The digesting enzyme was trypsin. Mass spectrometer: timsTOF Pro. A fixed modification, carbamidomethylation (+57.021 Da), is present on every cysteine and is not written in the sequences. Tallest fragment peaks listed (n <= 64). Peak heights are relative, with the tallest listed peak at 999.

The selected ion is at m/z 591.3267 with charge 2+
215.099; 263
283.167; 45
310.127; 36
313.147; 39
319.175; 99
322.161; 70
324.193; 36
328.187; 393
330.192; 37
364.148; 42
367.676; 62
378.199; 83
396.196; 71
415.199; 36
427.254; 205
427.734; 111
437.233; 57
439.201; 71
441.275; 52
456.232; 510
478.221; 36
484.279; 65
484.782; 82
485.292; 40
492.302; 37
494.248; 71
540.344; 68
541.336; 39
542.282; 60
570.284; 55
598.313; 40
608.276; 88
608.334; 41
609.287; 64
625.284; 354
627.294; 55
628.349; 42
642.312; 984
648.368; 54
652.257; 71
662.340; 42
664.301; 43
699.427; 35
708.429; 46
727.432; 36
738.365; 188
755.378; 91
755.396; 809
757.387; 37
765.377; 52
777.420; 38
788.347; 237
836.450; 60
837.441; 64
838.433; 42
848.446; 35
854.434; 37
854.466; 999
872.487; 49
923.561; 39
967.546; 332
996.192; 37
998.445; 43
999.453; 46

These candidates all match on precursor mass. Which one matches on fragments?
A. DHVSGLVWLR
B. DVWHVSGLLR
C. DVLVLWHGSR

Option C, DVLVLWHGSR.

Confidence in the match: high, 99%
Fragment annotation: [(215.099, "b2"), (313.147, "y5-NH3^2"), (319.175, "y3"), (328.187, "b3"), (378.199, "y6^2"), (427.254, "b4"), (427.734, "y7^2"), (437.233, "LWH internal"), (439.201, "y4-NH3"), (456.232, "y4"), (484.279, "y8^2"), (494.248, "LWHG internal"), (540.344, "b5"), (625.284, "y5-NH3"), (642.312, "y5"), (738.365, "y6-NH3"), (755.396, "y6"), (836.450, "y7-H2O"), (837.441, "y7-NH3"), (854.466, "y7"), (967.546, "y8")]